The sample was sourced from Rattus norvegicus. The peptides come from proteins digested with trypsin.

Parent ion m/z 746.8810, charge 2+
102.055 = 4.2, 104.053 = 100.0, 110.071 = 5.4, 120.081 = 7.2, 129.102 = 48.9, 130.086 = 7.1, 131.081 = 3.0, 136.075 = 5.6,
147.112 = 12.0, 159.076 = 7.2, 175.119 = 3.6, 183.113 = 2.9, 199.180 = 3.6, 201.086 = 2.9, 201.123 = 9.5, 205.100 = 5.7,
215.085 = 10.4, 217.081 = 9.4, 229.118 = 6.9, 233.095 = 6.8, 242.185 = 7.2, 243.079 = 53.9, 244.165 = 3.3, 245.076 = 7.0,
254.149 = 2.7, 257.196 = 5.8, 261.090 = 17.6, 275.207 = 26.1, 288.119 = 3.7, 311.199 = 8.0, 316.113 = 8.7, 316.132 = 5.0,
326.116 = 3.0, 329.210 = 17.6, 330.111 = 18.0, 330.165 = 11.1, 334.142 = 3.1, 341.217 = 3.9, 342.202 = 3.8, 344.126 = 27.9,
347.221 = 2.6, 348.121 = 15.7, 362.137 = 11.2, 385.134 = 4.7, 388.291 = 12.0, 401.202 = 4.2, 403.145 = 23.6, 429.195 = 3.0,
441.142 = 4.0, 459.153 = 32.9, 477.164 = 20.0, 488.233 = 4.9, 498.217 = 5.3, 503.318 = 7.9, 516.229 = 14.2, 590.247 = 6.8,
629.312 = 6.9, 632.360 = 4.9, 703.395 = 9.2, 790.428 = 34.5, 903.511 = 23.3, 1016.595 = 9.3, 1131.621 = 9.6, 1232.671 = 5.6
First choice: (ac)-SMTDLLSAEDIKK, 0.99
Modified residues: acetylation on the N-terminus
Cleavages seen: 11 of 12
Protein match: Parvalbumin alpha (Pvalb, P02625)
Interpreted peaks: a1+ at 102.055; Imm-M at 104.053; y1-H2O+ at 129.102; y1-NH3+ at 130.086; internal SA-CO at 131.081; y1+ at 147.112; internal SA at 159.076; internal LS-H2O at 183.113; internal AE at 201.086; internal LS at 201.123; internal TD at 217.081; internal DL at 229.118; a2+ at 233.095; internal IK at 242.185; b2-H2O+ at 243.079; internal ED at 245.076; y2-H2O+ at 257.196; b2+ at 261.090; y2+ at 275.207; internal SAE at 288.119; internal AED at 316.113; internal MTD-H2O at 330.111; internal TDL at 330.165; a3+ at 334.142; internal DLL at 342.202; b3-H2O+ at 344.126; internal MTD at 348.121; b3+ at 362.137; y3+ at 388.291; internal LSAE at 401.202; internal SAED at 403.145; internal AEDI at 429.195; b4-H2O+ at 459.153; b4+ at 477.164; y4+ at 503.318; b5+ at 590.247; y5+ at 632.360; y6+ at 703.395; y7+ at 790.428; y8+ at 903.511; y9+ at 1016.595; y10+ at 1131.621; y11+ at 1232.671